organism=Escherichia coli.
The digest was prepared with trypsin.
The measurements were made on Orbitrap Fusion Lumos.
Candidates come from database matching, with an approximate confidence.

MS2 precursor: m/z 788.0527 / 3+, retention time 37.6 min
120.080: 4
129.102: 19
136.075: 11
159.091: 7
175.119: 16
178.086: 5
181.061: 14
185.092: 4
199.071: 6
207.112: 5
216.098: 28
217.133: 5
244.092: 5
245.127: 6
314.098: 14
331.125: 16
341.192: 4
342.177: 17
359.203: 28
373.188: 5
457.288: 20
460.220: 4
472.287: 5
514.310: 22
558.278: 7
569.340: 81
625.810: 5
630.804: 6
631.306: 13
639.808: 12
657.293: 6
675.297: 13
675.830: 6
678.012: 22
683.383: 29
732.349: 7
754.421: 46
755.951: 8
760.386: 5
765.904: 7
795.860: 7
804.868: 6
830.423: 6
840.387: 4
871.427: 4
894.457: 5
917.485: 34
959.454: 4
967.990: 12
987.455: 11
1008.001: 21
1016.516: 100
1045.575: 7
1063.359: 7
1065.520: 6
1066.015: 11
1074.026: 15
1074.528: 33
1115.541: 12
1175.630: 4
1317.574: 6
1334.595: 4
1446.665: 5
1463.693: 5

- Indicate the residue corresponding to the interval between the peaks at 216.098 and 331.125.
  A gap of 115.027 fits aspartate (D), residue mass 115.027.

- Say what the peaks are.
  175.119 [y1 +R] | 359.203 [y3 +PS] | 472.287 [y4 +I] | 569.340 [y5 +P] | 683.383 [y6 +N] | 754.421 [y7 +A] | 917.485 [y8 +Y] | 1045.575 [y9 +K] | 765.904 [y13++] | 830.423 [y14++ +E] | 894.457 [y15++ +Q] | 967.990 [y16++ +F] | 1016.516 [y17++ +P] | 678.012 [y17+++] | 1074.026 [y18++ +D] | 216.098 [b2 +SQ] | 331.125 [b3 +D] | 1317.574 [b11] | 804.868 [b13++ +KY] | 840.387 [b14++ +A] | 245.127 [y2-NH3] | 341.192 [y3-H2O] | 342.177 [y3-NH3] | 1008.001 [y17-NH3++] | 1065.520 [y18-NH3++] | 199.071 [b2-NH3] | 314.098 [b3-NH3] | 795.860 [b13-H2O++] | 185.092 [internal PS] | 244.092 [internal QD] | 373.188 [internal PFQ] | 120.080 [Imm-F] | 136.075 [Imm-Y] | 1066.015 [y18-NH3++ isotope] | 1074.528 [y18++ isotope]

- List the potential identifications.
  SQDPFQEREAEKYANPIPSR
Match probability: 0.99
Also possible: none